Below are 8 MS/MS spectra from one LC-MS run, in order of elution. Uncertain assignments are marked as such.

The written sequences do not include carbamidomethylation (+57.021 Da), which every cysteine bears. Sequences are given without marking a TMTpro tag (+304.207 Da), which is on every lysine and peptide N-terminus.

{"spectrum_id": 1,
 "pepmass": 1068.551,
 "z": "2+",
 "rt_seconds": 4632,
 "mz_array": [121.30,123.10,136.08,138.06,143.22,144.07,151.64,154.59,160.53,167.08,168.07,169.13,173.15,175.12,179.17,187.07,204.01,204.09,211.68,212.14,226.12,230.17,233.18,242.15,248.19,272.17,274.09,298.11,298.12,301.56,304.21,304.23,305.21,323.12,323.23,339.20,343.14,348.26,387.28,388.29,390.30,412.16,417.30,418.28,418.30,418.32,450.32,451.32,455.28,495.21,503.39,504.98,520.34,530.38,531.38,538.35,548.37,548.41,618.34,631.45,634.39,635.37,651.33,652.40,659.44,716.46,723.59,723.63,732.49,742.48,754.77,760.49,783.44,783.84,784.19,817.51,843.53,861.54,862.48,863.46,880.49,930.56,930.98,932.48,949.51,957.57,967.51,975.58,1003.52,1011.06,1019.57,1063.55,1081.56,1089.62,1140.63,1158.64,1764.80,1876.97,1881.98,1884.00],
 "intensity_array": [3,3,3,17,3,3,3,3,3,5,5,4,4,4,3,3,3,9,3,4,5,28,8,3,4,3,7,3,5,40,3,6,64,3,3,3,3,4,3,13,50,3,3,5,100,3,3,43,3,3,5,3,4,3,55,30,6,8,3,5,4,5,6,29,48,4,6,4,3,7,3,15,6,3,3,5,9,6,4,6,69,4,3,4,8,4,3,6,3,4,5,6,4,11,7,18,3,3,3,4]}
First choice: LLQTTNNS(+79.97)PMNSK
Est. probability: 99%
Other possibilities: -
Calculated monoisotopic mass: 2135.0943 Da
Peak labels:
| m/z | ion |
|---|---|
| 242.15 | int(LQ) |
| 305.21 | whole tag |
| 343.14 | int(PMN) |
| 390.30 | a1 |
| 418.30 | b1 |
| 451.32 | y1 |
| 503.39 | a2 |
| 520.34 | y2-H2O |
| 531.38 | b2 |
| 538.35 | y2 |
| 631.45 | a3 |
| 634.39 | y3-H2O |
| 635.37 | y3-NH3 |
| 652.40 | y3 |
| 659.44 | b3 |
| 732.49 | a4 |
| 742.48 | b4-H2O |
| 760.49 | b4 |
| 783.44 | y4 |
| 843.53 | b5-H2O |
| 861.54 | b5 |
| 862.48 | y5-H2O |
| 863.46 | y5-NH3 |
| 880.49 | y5 |
| 949.51 | y6-H3PO4 |
| 957.57 | b6-H2O |
| 975.58 | b6 |
| 1019.57 | parent-H3PO4^2 |
| 1063.55 | y7-H3PO4 |
| 1089.62 | b7 |
| 1158.64 | b8-H3PO4 |

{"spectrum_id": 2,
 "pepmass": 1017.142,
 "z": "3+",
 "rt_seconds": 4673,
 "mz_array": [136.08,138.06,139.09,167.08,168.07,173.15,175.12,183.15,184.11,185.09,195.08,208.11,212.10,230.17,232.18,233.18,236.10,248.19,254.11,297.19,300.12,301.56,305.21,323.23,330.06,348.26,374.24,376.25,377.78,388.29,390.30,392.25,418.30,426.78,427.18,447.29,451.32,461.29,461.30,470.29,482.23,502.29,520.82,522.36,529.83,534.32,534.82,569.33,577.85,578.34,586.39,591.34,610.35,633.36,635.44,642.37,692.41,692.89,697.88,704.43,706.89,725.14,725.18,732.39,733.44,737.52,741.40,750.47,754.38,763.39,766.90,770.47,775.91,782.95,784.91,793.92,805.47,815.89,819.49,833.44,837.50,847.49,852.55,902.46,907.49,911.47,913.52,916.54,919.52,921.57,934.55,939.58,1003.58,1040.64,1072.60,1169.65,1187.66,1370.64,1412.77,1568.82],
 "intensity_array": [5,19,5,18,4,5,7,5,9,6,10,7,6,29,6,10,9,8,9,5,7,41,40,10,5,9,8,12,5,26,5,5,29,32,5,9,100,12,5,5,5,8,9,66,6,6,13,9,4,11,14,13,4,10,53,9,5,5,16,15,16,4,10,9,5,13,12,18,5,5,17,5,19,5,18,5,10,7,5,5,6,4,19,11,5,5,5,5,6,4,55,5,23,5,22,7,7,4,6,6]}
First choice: KDS(+79.97)FSQESS(+79.97)PSS(+79.97)PSDLAK
Est. probability: 45%
Other possibilities: KDSFS(+79.97)QESS(+79.97)PSS(+79.97)PSDLAK - 15%; KDS(+79.97)FSQESSPS(+79.97)S(+79.97)PSDLAK - 15%; KDS(+79.97)FSQES(+79.97)SPSS(+79.97)PSDLAK - 10%
Peak labels (top candidate):
| m/z | ion |
|---|---|
| 300.12 | int(PSD) |
| 305.21 | whole tag |
| 426.78 | b2^2 |
| 451.32 | y1 |
| 461.29 | b3-H3PO4^2 |
| 502.29 | y7-H3PO4^2 |
| 522.36 | y2 |
| 534.82 | b4-H3PO4^2 |
| 578.34 | b5-H3PO4^2 |
| 635.44 | y3 |
| 642.37 | b6-H3PO4^2 |
| 706.89 | b7-H3PO4^2 |
| 733.44 | y4-NH3 |
| 737.52 | b1 |
| 750.47 | y4 |
| 819.49 | y5-H2O |
| 837.50 | y5 |
| 852.55 | b2 |
| 916.54 | y6-H2O |
| 921.57 | b3-H3PO4 |
| 934.55 | y6 |
| 1003.58 | y7-H3PO4 |
| 1187.66 | y9-H3PO4 |
| 1412.77 | b7-H3PO4 |

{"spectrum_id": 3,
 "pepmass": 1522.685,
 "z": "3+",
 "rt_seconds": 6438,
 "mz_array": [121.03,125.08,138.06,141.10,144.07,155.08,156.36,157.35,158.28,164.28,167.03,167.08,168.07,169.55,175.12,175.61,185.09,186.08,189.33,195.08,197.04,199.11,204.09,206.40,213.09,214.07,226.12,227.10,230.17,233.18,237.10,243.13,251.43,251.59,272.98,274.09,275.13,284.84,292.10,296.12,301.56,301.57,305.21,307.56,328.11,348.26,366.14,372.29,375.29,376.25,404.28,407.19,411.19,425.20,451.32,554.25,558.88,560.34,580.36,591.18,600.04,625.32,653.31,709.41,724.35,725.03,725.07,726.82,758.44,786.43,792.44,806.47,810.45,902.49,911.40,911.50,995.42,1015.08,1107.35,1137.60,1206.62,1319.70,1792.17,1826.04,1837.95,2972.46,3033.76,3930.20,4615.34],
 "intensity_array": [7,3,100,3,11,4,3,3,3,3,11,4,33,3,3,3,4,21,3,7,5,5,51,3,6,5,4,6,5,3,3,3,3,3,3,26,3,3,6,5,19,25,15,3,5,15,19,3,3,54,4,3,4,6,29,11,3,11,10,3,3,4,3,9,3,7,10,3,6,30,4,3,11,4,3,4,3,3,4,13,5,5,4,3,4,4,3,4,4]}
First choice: APSPEPPTEEVAAETNST(+79.97)PDDLEAQDALS(+79.97)PETTEEK via the M+2 peak
Est. probability: 45%
Other possibilities: APSPEPPTEEVAAETNS(+79.97)TPDDLEAQDALS(+79.97)PETTEEK via the M+2 peak - 15%; APSPEPPT(+79.97)EEVAAETNSTPDDLEAQDALS(+79.97)PETTEEK via the M+2 peak - 15%; APSPEPPTEEVAAET(+79.97)NSTPDDLEAQDALS(+79.97)PETTEEK via the M+2 peak - 10%
Peak labels (top candidate):
| m/z | ion |
|---|---|
| 305.21 | whole tag |
| 328.11 | int(PDD) |
| 348.26 | a1 |
| 376.25 | b1 |
| 411.19 | int(PSPE) |
| 425.20 | int(EPPT) |
| 451.32 | y1 |
| 554.25 | int(PPTEE) |
| 560.34 | b3 |
| 580.36 | y2 |
| 653.31 | int(PPTEEV) |
| 709.41 | y3 |
| 758.44 | a5 |
| 786.43 | b5 |
| 792.44 | y4-H2O |
| 810.45 | y4 |
| 911.50 | y5 |
| 1137.60 | y7 |
| 1206.62 | y8-H3PO4 |
| 1319.70 | y9-H3PO4 |

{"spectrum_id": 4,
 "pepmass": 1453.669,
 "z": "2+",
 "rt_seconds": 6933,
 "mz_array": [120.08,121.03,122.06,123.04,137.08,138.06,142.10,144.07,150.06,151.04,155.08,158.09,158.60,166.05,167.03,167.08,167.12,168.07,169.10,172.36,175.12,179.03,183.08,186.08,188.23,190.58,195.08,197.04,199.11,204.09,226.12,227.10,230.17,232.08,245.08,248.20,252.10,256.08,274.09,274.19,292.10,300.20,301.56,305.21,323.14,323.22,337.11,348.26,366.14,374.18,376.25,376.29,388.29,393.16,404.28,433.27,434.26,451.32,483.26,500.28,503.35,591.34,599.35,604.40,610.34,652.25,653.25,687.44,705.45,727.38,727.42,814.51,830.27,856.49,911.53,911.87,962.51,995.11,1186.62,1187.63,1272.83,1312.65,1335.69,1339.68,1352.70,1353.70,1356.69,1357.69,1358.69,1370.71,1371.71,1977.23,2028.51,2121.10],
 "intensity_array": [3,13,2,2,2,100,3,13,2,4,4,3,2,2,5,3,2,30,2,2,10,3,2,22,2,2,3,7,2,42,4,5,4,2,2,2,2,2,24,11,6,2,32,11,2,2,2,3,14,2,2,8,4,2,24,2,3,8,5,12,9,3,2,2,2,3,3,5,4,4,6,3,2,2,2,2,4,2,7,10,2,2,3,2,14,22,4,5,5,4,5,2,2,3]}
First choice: VVTTHS(+79.97)SGWDPS(+79.97)PGASFQVPEVR via the M+2 peak
Est. probability: 50%
Other possibilities: VVTTHSS(+79.97)GWDPS(+79.97)PGASFQVPEVR via the M+2 peak - 40%; VVTT(+79.97)HSSGWDPS(+79.97)PGASFQVPEVR via the M+2 peak - 5%
Peak labels (top candidate):
| m/z | ion |
|---|---|
| 120.08 | F immonium |
| 158.09 | y1-NH3 |
| 175.12 | y1 |
| 226.12 | int(PGA) |
| 274.19 | y2 |
| 305.21 | whole tag |
| 376.29 | a1 |
| 404.28 | b1 |
| 483.26 | y4-NH3 |
| 500.28 | y4 |
| 503.35 | b2 |
| 599.35 | y5 |
| 604.40 | b3 |
| 687.44 | b4-H2O |
| 705.45 | b4 |
| 727.38 | b11-H3PO4^2 |
| 911.53 | b6-H3PO4 |
| 1186.62 | y11 |
| 1187.63 | y11 13C |
| 1352.70 | y13-H3PO4 |
| 1353.70 | y13-H3PO4 13C |
| 1356.69 | b10-H3PO4 |
| 1357.69 | b10-H3PO4 13C |
| 1358.69 | b10-H3PO4 13C2 |

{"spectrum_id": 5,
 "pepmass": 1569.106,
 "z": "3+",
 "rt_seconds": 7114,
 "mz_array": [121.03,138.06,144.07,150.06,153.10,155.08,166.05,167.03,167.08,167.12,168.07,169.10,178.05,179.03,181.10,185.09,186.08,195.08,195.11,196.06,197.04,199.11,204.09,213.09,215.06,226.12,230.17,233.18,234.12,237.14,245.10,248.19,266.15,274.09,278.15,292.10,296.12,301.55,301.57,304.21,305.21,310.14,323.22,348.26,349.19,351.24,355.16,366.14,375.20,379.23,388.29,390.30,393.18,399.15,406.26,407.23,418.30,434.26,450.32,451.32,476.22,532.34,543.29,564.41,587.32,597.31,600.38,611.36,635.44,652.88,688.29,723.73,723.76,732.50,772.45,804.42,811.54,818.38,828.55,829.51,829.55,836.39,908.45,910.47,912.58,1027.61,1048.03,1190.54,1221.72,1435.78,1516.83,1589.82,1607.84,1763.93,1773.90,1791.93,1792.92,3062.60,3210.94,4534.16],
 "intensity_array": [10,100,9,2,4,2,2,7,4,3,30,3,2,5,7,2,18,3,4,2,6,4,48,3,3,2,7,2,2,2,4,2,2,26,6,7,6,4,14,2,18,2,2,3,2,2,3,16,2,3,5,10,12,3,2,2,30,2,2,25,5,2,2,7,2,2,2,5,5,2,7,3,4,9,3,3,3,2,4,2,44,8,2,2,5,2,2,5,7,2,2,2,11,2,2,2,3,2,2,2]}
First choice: IPQEPRPSPEGDPSPPPPPTPM(+15.99)SALVPDT(+79.97)PPDT(+79.97)PPALK via the M+1 peak
Est. probability: 50%
Other possibilities: IPQEPRPSPEGDPSPPPPPT(+79.97)PM(+15.99)SALVPDTPPDT(+79.97)PPALK via the M+1 peak - 25%; IPQEPRPSPEGDPSPPPPPTPM(+15.99)S(+79.97)ALVPDTPPDT(+79.97)PPALK via the M+1 peak - 10%; IPQEPRPSPEGDPS(+79.97)PPPPPTPM(+15.99)SALVPDTPPDT(+79.97)PPALK via the M+1 peak - 5%
Peak labels (top candidate):
| m/z | ion |
|---|---|
| 266.15 | int(PPA) |
| 305.21 | whole tag |
| 310.14 | int(PPD) |
| 355.16 | int(PQE) |
| 379.23 | int(PPAL) |
| 390.30 | a1 |
| 399.15 | int(PEGD) |
| 418.30 | b1 |
| 451.32 | y1 |
| 564.41 | y2 |
| 587.32 | int(PPPPPT) |
| 611.36 | y9-H3PO4^2 |
| 635.44 | y3 |
| 732.50 | y4 |
| 772.45 | b4 |
| 804.42 | b12^2 |
| 829.55 | y5 |
| 912.58 | y6-H3PO4 |
| 1027.61 | y7-H3PO4 |
| 1221.72 | y9-H3PO4 |
| 1435.78 | b10 |
| 1589.82 | b12-H2O |
| 1607.84 | b12 |
| 1763.93 | a14 |
| 1773.90 | b14-H2O |
| 1791.93 | b14 |
| 1792.92 | b14 13C |

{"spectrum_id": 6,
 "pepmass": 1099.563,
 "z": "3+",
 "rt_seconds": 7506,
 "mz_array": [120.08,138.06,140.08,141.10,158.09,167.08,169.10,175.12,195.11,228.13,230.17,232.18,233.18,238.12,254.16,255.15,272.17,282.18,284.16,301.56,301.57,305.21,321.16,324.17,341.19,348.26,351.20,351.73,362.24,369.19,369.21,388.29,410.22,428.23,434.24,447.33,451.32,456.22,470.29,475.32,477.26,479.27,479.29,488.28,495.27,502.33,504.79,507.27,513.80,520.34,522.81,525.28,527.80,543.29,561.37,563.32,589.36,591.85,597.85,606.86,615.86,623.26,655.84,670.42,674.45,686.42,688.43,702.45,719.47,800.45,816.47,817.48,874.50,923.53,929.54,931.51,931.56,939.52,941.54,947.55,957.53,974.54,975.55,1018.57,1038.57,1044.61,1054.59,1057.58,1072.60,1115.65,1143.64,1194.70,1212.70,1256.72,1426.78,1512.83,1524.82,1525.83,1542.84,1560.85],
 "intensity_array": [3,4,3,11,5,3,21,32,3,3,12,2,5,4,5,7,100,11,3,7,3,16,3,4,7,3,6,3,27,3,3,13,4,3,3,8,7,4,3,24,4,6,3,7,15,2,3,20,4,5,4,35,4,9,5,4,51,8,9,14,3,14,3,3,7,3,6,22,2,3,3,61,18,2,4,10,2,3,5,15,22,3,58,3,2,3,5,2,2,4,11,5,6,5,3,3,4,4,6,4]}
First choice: GLNLDGTPALS(+79.97)TLGGFSPASKPSS(+79.97)PR via the M+1 peak
Est. probability: 40%
Other possibilities: GLNLDGTPALST(+79.97)LGGFSPASKPSS(+79.97)PR via the M+1 peak - 35%; GLNLDGTPALSTLGGFS(+79.97)PASKPSS(+79.97)PR via the M+1 peak - 20%
Peak labels (top candidate):
| m/z | ion |
|---|---|
| 120.08 | F immonium |
| 141.10 | int(PA-CO) |
| 158.09 | y1-NH3 |
| 169.10 | int(PA) |
| 175.12 | y1 |
| 228.13 | int(LN) |
| 254.16 | y2-H2O |
| 255.15 | y2-NH3 |
| 272.17 | y2 |
| 282.18 | int(PAL) |
| 305.21 | whole tag |
| 341.19 | y3-H3PO4 |
| 362.24 | b1 |
| 428.23 | y4-H3PO4 |
| 447.33 | a2 |
| 475.32 | b2 |
| 479.29 | y6-H3PO4^2 |
| 502.33 | int(SK-H2O) |
| 520.34 | int(SK) |
| 522.81 | y7-H3PO4^2 |
| 525.28 | y5-H3PO4 |
| 561.37 | a3 |
| 589.36 | b3 |
| 606.86 | y9-H3PO4^2 |
| 623.26 | y5 |
| 655.84 | y9^2 |
| 674.45 | a4 |
| 688.43 | int(PASK) |
| 702.45 | b4 |
| 800.45 | b5-NH3 |
| 817.48 | b5 |
| 874.50 | b6 |
| 947.55 | a7 |
| 957.53 | b7-H2O |
| 975.55 | b7 |
| 1044.61 | y7-H3PO4 |
| 1054.59 | b8-H2O |
| 1072.60 | b8 |
| 1115.65 | y8-H3PO4 |
| 1143.64 | b9 |
| 1212.70 | y9-H3PO4 |
| 1256.72 | b10 |
| 1426.78 | b12-H3PO4 |
| 1560.85 | y13-H3PO4 |

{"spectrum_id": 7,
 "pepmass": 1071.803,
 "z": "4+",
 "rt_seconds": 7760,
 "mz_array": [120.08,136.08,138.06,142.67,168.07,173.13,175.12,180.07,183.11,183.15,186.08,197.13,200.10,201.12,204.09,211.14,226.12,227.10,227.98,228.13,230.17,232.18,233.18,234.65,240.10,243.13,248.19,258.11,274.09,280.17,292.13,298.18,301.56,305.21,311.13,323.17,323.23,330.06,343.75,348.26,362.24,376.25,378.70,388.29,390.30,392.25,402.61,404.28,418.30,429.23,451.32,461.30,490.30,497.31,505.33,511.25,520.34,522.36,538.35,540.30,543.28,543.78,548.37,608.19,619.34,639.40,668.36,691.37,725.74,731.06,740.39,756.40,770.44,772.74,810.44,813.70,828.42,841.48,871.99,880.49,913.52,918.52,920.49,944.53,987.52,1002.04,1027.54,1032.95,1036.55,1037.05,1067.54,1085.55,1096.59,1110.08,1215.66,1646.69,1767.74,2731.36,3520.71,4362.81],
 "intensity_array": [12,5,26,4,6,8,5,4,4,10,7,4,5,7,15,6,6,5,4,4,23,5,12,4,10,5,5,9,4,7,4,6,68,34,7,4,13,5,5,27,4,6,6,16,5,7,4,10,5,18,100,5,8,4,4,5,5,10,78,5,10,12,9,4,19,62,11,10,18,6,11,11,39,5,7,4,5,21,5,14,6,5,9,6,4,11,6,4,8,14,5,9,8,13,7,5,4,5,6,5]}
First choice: GQEHTIDELKQDS(+79.97)FPISLEQAVTDAAMTSK via the M+2 peak
Est. probability: 95%
Other possibilities: -
Calculated monoisotopic mass: 4281.1698 Da | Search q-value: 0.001
Peak labels:
| m/z | ion |
|---|---|
| 120.08 | F immonium |
| 173.13 | int(IS-CO) |
| 183.11 | int(IS-H2O) |
| 183.15 | int(PI-CO) |
| 200.10 | int(QA) |
| 201.12 | int(IS) |
| 211.14 | int(PI) |
| 240.10 | int(QE-H2O) |
| 243.13 | int(EL) |
| 258.11 | int(QE) |
| 280.17 | int(PIS-H2O) |
| 298.18 | int(PIS) |
| 305.21 | whole tag |
| 362.24 | b1 |
| 378.70 | b4^2 |
| 429.23 | b5^2 |
| 451.32 | y1 |
| 490.30 | b2 |
| 520.34 | y2-H2O |
| 538.35 | y2 |
| 540.30 | int(PISLE) |
| 543.28 | b7^2 |
| 543.78 | b7^2 13C |
| 619.34 | b3 |
| 639.40 | y3 |
| 668.36 | b12^3 |
| 756.40 | b4 |
| 770.44 | y4 |
| 841.48 | y5 |
| 871.99 | b10-NH3^2 |
| 880.49 | b10^2 |
| 944.53 | b11^2 |
| 1002.04 | b12^2 |
| 1027.54 | y7 |
| 1036.55 | b13-H3PO4^2 |
| 1037.05 | b13-H3PO4^2 13C |
| 1067.54 | b7-H2O |
| 1085.55 | b7 |
| 1110.08 | b14-H3PO4^2 |

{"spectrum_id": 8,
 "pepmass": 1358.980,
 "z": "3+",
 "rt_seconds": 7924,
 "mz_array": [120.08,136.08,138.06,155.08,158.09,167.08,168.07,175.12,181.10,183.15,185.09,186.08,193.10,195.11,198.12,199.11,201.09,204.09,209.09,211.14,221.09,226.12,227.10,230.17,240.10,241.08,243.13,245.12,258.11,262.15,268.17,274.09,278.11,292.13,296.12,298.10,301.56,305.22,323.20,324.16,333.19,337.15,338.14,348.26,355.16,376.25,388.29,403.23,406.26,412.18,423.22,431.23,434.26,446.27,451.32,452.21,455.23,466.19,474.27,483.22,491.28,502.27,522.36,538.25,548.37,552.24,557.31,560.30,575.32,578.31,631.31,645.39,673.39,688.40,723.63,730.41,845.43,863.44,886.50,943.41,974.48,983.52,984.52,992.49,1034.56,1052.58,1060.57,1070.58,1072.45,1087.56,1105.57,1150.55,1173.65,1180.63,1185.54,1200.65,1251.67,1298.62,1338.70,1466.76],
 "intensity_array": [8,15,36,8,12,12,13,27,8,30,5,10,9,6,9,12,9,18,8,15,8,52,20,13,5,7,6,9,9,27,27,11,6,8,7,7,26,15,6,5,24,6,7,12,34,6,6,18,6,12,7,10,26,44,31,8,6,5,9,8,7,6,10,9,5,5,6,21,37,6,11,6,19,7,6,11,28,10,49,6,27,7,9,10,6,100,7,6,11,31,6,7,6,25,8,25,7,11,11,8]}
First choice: EGS(+79.97)LGDELLPLGYAEPEPQEGASAGAPS(+79.97)PTLELASR via the M+2 peak
Est. probability: 99%
Other possibilities: -
Calculated monoisotopic mass: 4071.8928 Da
Peak labels:
| m/z | ion |
|---|---|
| 136.08 | Y immonium |
| 158.09 | y1-NH3 |
| 175.12 | y1 |
| 181.10 | int(PT-H2O) |
| 183.15 | int(LP-CO) |
| 193.10 | int(GY-CO) |
| 198.12 | int(PQ-CO) |
| 199.11 | int(PT) |
| 201.09 | int(AE) |
| 209.09 | int(EP-H2O) |
| 211.14 | int(LP) |
| 221.09 | int(GY) |
| 226.12 | int(PQ) |
| 227.10 | int(EP) |
| 240.10 | int(QE-H2O) |
| 243.13 | int(EL) |
| 245.12 | y2-NH3 |
| 258.11 | int(QE) |
| 262.15 | y2 |
| 268.17 | int(PLG) |
| 292.13 | int(GYA) |
| 305.22 | whole tag |
| 324.16 | int(PEP) |
| 333.19 | y3 |
| 337.15 | int(EPQ-H2O) |
| 355.16 | int(EPQ) |
| 406.26 | a1 |
| 412.18 | int(PQEG) |
| 431.23 | int(PLGY) |
| 434.26 | b1 |
| 446.27 | y4 |
| 452.21 | int(PEPQ) |
| 483.22 | int(PQEGA) |
| 491.28 | b2 |
| 502.27 | int(PLGYA) |
| 557.31 | y5-H2O |
| 560.30 | b3-H3PO4 |
| 575.32 | y5 |
| 631.31 | int(PLGYAE) |
| 673.39 | b4-H3PO4 |
| 688.40 | y6 |
| 730.41 | b5-H3PO4 |
| 845.43 | b6-H3PO4 |
| 886.50 | y8 |
| 943.41 | b6 |
| 974.48 | b7-H3PO4 |
| 1052.58 | y10-H3PO4 |
| 1072.45 | b7 |
| 1087.56 | b8-H3PO4 |
| 1150.55 | y10 |
| 1180.63 | y12-H3PO4 |
| 1185.54 | b8 |
| 1200.65 | b9-H3PO4 |
| 1251.67 | y13-H3PO4 |
| 1298.62 | b9 |
| 1338.70 | y14-H3PO4 |
| 1466.76 | y16-H3PO4 |

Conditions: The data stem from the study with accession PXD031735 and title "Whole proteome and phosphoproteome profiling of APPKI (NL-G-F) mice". Sample organism: Mus musculus. Brain proteome and phosphoproteome of APP knock-in (NL-G-F) mice were profiled with TMT labelling and compared with wild type controls to understand molecular changes in amyloid pathology. Recorded for this sample: material: brain. Digestion was done with trypsin. The peptide ions were fragmented by HCD; the mass spectrometer was Q Exactive HF.